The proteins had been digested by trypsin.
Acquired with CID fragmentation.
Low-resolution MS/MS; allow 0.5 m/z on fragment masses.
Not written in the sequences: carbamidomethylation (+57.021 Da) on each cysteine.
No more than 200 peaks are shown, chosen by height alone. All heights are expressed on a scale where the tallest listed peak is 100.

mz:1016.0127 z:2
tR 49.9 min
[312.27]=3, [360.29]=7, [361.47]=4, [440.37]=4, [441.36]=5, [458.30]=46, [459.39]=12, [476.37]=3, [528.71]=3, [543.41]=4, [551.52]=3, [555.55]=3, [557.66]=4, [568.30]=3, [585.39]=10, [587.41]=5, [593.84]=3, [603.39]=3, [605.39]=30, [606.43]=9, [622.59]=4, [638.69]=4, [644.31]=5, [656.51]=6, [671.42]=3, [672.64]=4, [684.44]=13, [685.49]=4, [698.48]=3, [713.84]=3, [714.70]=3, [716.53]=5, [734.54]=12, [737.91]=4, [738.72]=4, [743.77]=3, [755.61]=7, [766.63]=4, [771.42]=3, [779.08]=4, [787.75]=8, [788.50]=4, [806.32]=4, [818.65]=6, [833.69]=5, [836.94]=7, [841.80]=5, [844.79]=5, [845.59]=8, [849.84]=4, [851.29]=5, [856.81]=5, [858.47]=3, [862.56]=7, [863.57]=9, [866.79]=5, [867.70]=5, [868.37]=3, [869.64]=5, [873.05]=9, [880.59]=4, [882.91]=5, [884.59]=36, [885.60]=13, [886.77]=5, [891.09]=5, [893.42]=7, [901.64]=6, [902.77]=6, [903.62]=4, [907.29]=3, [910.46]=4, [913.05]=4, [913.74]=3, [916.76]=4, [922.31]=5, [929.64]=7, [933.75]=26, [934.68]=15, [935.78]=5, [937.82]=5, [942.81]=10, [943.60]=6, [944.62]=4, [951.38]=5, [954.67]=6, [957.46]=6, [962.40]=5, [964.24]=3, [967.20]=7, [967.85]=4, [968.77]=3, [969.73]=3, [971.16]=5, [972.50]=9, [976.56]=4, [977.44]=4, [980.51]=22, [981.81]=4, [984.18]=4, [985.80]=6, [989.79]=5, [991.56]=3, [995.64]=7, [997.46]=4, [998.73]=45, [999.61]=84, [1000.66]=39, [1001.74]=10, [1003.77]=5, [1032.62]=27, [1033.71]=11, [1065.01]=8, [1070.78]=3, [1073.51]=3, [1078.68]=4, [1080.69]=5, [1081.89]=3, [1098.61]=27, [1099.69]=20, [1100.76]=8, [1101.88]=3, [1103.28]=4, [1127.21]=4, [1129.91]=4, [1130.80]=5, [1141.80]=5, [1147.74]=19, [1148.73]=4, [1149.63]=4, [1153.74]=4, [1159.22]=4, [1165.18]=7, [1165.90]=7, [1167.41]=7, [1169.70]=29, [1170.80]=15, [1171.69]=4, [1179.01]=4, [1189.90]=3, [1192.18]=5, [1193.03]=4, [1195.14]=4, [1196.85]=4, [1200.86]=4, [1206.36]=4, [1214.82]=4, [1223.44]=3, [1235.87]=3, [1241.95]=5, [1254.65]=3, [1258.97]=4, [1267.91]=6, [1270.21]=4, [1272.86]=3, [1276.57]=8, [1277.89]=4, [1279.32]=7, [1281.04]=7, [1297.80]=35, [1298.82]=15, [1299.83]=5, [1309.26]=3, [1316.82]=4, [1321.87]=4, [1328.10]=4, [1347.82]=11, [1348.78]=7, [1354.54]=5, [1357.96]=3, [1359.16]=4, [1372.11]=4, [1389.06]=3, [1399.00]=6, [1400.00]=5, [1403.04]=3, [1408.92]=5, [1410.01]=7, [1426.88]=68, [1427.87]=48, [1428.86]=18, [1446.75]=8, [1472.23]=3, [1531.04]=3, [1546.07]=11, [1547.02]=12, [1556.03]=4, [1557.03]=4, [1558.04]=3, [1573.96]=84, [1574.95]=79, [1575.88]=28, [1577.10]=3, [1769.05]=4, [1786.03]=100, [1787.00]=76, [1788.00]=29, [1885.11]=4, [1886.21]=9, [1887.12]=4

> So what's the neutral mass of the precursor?
Neutral mass = 2 × (m/z − 1.00728) = 2030.011 Da.

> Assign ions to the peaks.
1786.03 [b15]; 999.61 [b8]; 1573.96 [b13]; 1574.95 [b13 iso1]; 1787.00 [b15 iso1]; 1426.88 [b12]; 1427.87 [b12 iso1]; 458.30 [y4]; 1000.66 [b8 iso1]; 884.59 [b7]; 1297.80 [b11]; 605.39 [y5]; 1169.70 [b10]; 1032.62 [y9]; 1098.61 [b9]; 933.75 [y8]; 1099.69 [b9 iso1]; 1147.74 [y10]; 1170.80 [b10 iso1]; 1298.82 [b11 iso1]; 934.68 [y8 iso1]; 684.44 [b5]; 885.60 [b7 iso1]; 734.54 [y6]; 459.39 [y4 iso1]; 1033.71 [y9 iso1]; 1347.82 [y12]; 585.39 [b4]; 606.43 [y5 iso1]; 1276.57 [y11]; 1446.75 [y13]; 862.56 [y7]; 1348.78 [y12 iso1]; 755.61 [b6]; 656.51 [a5]; 1080.69 [b9-H2O]; 1148.73 [y10 iso1]; 685.49 [b5 iso1]; 1885.11 [b16]

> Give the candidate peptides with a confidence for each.
LWREVAEDVAQEFPDVK [almost certain]

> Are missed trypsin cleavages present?
1 left uncut: after R3.

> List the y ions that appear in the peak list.
y4, y5, y6, y7, y8, y9, y10, y11, y12 and y13.

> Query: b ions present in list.
b4, b5, b6, b7, b8, b9, b10, b11, b12, b13, b15 and b16.